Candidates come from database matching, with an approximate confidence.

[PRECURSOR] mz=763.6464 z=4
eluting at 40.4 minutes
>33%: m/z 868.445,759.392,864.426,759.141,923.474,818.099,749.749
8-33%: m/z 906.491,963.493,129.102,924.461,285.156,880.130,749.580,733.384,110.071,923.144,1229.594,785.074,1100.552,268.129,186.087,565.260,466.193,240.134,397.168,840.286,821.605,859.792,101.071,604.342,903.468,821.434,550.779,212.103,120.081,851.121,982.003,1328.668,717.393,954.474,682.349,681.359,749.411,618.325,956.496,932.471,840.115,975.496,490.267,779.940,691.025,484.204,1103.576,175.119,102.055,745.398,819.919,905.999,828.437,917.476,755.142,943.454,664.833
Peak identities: y1 +R = 175.119; y6 = 604.342; y7 +E = 733.384; y8 +M = 864.426; y9 +V = 963.493; y10 +H = 1100.552; y10^2+ = 550.779; y11 +E = 1229.594; y12 +V = 1328.668; y12^2+ = 664.833; y15^2+ +NPV = 819.919; y16^2+ +P = 868.445; y17^2+ +Q = 932.471; y18^2+ +V = 982.003; y20^2+ +DK = 1103.576; y21^3+ +F = 785.074; y22^3+ +V = 818.099; y23^3+ +V = 851.121; y24^3+ +S = 880.130; y25^3+ +E = 923.144; b2 +QG = 186.087; b3 +V = 285.156; y17-18^2+ = 923.474; b3-17 = 268.129; b4-17 = 397.168; b5-17 = 484.204; b7-18 = 681.359; b7-17 = 682.349; b8-18 = 828.437; b9-18 = 943.454; b17-17^2+ = 903.468; a1 = 101.071; p-18^4+ = 759.141; p-17^4+ = 759.392; int PN = 212.103; int VFDK = 490.267; E immonium = 102.055; H immonium = 110.071; F immonium = 120.081
Rank 1: QGVESVVFDKVQPNPVVEHVMEASSLAR
Probability correct: 99%
Other candidates: nothing close
Modified residues: none
Calculated mass: 3050.5495 Da
Precursor error: +2.3 ppm
Intensity explained: 69%
Backbone bonds with an ion: 19 of 27
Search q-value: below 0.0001
Protein's organism: Akkermansia muciniphila
Measured neutral mass: 3050.556 Da

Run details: The origin of the sample is Akkermansia muciniphila ATCC BAA-835. Experimental condition: strain: MucT (ATCC BAA-835); material: cells; medium: basal medium; treatment: vehicle control; time: 12 h. The protein sample was treated with trypsin for digestion. Setup: Orbitrap Exploris 480, HCD.